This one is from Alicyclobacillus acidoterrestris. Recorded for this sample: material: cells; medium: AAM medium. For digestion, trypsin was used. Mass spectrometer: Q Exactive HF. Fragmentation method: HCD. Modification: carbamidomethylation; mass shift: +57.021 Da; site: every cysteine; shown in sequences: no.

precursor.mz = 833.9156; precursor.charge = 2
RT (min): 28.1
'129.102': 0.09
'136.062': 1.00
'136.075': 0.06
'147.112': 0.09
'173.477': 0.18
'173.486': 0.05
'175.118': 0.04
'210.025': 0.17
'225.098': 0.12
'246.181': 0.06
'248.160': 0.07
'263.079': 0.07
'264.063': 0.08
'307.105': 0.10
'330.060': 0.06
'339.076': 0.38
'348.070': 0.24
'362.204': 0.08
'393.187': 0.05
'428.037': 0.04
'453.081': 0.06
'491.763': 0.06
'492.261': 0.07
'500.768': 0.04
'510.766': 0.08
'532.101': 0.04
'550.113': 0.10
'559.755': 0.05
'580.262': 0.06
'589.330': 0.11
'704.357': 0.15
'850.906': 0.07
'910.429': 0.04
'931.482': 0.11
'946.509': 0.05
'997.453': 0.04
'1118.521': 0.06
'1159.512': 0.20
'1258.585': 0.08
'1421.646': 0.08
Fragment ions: y1-H2O 129.102; Y immonium 136.075; y1 147.112; y2 246.181; b11^2 580.262; b11 1159.512; b12 1258.585; b13 1421.646
Potential peptides:
#1 LRNMTGANDADVYVK (very likely)
Mods: none | Monoisotopic mass: 1665.8145 Da | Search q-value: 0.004 | Protein match: Cysteine synthase (cysK, A0A9E6ZHN1)